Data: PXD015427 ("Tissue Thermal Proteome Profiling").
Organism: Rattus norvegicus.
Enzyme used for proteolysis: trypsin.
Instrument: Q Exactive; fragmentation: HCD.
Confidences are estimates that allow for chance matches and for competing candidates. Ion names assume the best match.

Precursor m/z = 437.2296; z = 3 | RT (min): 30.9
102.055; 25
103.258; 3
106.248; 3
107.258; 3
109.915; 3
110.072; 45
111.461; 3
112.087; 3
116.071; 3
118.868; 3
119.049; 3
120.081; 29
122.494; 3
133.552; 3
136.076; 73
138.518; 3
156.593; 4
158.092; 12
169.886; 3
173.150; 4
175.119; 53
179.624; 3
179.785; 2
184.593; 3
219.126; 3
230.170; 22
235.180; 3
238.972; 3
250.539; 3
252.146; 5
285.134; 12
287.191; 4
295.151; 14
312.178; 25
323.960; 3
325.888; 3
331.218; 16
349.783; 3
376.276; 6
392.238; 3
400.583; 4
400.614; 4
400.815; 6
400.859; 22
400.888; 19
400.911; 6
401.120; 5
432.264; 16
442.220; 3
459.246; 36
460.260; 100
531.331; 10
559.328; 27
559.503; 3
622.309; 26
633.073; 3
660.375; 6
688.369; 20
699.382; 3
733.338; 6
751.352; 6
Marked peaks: y1 (175.12); y2 (312.18); y2(2+) (156.59); y3 (459.25); y4 (622.31); y5 (751.35); b1 (331.22); b2 (460.26); b3 (559.33); b4 (688.37); y1-NH3 (158.09); y2-NH3 (295.15); y3-NH3 (442.22); y5-H2O (733.34); a2 (432.26); a3 (531.33); a4 (660.38); int(FH) (285.13); E immonium (102.06); H immonium (110.07); R-NH3 immonium (112.09); F immonium (120.08); Y immonium (136.08); whole tag (230.17)
Suggested sequence: [TMT6plex]-TEVEYFHR
Confidence: 0.99
PTMs: a TMT 6/10/11-plex tag on the N-terminus | Formula: C57[13C]4H89N14[15N]O17 | Calculated monoisotopic mass: 1308.6665 Da | Precursor error: +0.3 ppm | Share of listed intensity explained: 78% | Backbone bonds with an ion: 7 of 7 | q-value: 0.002 | Neutral mass: 1308.667 Da